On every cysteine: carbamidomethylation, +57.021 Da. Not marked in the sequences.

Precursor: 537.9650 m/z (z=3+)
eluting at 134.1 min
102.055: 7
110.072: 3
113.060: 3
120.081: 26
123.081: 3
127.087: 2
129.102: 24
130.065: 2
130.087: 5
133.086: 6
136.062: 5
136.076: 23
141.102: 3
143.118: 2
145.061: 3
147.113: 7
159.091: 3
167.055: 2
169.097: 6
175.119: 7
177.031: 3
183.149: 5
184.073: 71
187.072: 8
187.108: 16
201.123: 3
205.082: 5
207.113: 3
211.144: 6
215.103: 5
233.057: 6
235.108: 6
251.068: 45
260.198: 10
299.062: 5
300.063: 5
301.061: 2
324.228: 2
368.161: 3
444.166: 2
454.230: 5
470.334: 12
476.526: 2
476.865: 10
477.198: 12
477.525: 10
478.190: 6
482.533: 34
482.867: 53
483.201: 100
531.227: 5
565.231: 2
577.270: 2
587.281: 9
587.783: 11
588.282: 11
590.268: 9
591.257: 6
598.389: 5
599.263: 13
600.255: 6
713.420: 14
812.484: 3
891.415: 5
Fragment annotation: 120.081 imm(F), 129.102 y1-H2O, 130.087 y1-NH3, 136.076 imm(Y), 147.113 y1, 207.113 a2, 235.108 b2, 260.198 y2, 470.334 y4, 598.389 y6, 713.420 y7, 812.484 y8
Call: YAVFGYVVDGAPLLK [0.99]
Mods: none
Molecular formula: C79H118N16O20
Calculated monoisotopic mass: 1610.8708 Da
Precursor mass error: +1.5 ppm
Matched intensity: 20%
Bonds covered: 7 of 14
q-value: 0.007
Species: Chlorella vulgaris
Measured neutral mass: 1610.873 Da
Residues whose order the peaks leave open: Y1-A2, V3-V7, G10-A11, P12-L13

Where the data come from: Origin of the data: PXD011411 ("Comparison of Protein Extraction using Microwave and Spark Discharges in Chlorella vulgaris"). The sample was prepared from Chlorella vulgaris. Experimental condition: material: whole cells; treatment: spark discharge; extract: pellet; time: directly processed. Digestion of the proteins employed trypsin. The mass spectrometer used was Q Exactive, with HCD as the fragmentation method.